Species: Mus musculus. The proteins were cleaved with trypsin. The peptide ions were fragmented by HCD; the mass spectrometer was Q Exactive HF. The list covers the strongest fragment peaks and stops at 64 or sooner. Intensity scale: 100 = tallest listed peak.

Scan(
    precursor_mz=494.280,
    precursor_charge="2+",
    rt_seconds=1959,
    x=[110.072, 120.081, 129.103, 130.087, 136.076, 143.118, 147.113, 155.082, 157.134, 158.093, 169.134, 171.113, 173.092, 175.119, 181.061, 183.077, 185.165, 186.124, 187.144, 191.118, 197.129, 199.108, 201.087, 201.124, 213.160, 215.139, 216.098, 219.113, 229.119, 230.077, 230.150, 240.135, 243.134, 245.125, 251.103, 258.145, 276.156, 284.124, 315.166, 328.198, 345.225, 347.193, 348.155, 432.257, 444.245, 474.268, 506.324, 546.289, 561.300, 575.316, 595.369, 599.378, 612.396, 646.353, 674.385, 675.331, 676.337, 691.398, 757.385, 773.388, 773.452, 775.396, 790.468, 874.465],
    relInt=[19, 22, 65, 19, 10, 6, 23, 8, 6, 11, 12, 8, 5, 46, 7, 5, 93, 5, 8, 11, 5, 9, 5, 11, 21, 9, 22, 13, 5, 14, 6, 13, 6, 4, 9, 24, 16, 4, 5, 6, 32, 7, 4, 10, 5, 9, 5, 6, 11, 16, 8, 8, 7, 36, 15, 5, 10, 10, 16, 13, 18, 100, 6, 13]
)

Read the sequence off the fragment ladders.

The precursor ion (m/z 494.280, charge 2+) has a neutral mass of 986.545 Da.

Reading the y ions from the C-terminus, with water plus a proton (19.018) as the start:
y1 175.119: +156.101 = R
y3 345.225: +170.106 = perhaps A + V, or G + L/I (order unknown)
y4 474.268: +129.043 = E
y5 575.316: +101.048 = T
y6 646.353: +71.037 = A
y7 775.396: +129.043 = E
y8 874.465: +99.069 = V
Step from the final y ion to the whole peptide (MH+): 113.09 = L/I

Putting the steps together: LVEATE{170.106}R. This is not a full sequence. L = Leu or Ile.

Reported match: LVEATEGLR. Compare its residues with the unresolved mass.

Gap 170.106 -> GL (170.106)
Peptide mass: 986.540 Da (calculated).

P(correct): 99%
Annotated peaks:
y1	175.12
y3	345.23
y4	474.27
y5	575.32
y6	646.35
y7	775.40
y8	874.47
b2	213.16
y1-NH3	158.09
y3-NH3	328.20
y6-NH3^2	315.17
y7-H2O	757.39
a2	185.17
GL-CO internal	143.12
AT-H2O internal	155.08
GL internal	171.11
AT internal	173.09
EA-H2O internal	183.08
EA internal	201.09
VE-CO internal	201.12
VE internal	229.12